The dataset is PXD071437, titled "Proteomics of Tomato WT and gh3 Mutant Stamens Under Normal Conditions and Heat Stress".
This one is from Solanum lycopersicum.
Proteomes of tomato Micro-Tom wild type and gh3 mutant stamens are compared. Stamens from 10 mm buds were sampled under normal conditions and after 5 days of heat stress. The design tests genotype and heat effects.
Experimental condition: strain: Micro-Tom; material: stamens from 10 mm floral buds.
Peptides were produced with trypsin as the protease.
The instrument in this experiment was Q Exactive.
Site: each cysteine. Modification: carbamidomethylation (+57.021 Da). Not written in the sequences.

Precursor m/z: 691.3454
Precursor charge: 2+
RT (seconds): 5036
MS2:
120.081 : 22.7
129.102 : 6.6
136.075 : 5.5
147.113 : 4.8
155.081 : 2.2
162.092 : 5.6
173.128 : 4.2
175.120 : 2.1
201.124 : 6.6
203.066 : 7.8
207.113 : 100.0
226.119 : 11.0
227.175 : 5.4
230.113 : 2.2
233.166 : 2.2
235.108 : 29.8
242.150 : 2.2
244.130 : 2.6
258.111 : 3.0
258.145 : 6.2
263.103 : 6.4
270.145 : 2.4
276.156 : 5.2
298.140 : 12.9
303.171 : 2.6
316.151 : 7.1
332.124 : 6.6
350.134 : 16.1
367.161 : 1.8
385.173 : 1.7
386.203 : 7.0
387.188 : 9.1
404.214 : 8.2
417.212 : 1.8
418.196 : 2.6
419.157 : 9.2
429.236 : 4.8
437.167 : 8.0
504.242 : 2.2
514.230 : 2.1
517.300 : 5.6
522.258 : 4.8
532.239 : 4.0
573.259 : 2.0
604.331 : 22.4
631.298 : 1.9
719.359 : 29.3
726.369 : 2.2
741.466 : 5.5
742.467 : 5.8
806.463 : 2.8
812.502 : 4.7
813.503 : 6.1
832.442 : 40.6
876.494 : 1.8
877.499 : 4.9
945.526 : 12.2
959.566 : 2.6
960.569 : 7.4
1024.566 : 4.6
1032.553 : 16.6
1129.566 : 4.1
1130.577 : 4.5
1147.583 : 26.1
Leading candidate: SFDSLLDSLQEK
Match probability: 0.99
Theoretical neutral mass: 1380.6773 Da
Cleavages seen: 10 of 11
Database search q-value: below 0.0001
From protein: Transaldolase (TAL, Q9FVH1)
Precursor neutral mass: 1380.676 Da
Residues the ladder does not order: S1-F2
Fragment ions: immonium F = 120.081 | y1-H2O = 129.102 | y1 = 147.113 | internal SL-CO = 173.128 | internal SL = 201.124 | internal DS = 203.066 | a2 = 207.113 | internal LL = 227.175 | internal QE-CO = 230.113 | b2 = 235.108 | internal LQ = 242.150 | internal QE = 258.111 | y2-H2O = 258.145 | internal FD = 263.103 | y2 = 276.156 | internal DSL-H2O = 298.140 | internal DSL = 316.151 | b3-H2O = 332.124 | b3 = 350.134 | y3-H2O = 386.203 | y3-NH3 = 387.188 | y3 = 404.214 | b4-H2O = 419.157 | internal DSLL = 429.236 | b4 = 437.167 | y4 = 517.300 | b5-H2O = 532.239 | y5 = 604.331 | y6 = 719.359 | y7 = 832.442 | y8 = 945.526 | y9 = 1032.553 | y10-H2O = 1129.566 | y10-H2O M+1 = 1130.577 | y10 = 1147.583